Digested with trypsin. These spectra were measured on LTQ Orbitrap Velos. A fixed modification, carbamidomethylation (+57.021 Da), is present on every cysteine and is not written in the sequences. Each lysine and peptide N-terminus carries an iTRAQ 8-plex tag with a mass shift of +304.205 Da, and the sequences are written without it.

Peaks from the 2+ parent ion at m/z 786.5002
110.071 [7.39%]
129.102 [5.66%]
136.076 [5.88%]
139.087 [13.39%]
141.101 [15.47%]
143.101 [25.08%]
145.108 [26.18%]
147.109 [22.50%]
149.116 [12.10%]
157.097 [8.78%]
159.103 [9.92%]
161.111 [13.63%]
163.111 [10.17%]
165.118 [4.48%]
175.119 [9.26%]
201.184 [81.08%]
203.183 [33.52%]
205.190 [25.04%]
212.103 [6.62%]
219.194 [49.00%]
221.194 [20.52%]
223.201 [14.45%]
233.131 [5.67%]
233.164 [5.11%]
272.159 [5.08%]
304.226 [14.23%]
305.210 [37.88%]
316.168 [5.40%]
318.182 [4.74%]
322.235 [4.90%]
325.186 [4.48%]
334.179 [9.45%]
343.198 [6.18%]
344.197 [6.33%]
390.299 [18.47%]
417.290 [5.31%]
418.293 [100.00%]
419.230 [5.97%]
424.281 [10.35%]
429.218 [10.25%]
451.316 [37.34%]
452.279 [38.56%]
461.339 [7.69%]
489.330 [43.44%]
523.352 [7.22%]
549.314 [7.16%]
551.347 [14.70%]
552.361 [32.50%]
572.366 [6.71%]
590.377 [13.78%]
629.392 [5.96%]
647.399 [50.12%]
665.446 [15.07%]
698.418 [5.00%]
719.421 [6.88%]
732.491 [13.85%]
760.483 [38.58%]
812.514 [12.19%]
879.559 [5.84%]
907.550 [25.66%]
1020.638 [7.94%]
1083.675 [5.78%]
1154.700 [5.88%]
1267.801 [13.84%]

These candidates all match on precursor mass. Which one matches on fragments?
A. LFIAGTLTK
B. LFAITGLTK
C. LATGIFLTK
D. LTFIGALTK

C

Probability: 0.99
What each peak is:
ion	m/z
y1	451.316
y2	552.361
y3	665.446
y4	812.514
y7	1083.675
y8	1154.700
b1	418.293
b2	489.330
b3	590.377
b4	647.399
b5	760.483
b6	907.550
b7	1020.638
b3-H2O	572.366
b4-H2O	629.392
a1	390.299
a2	461.339
a5	732.491
a6	879.559
int TGI	272.159
int GIF	318.182
int ATGI	343.198
cleaved tag	305.210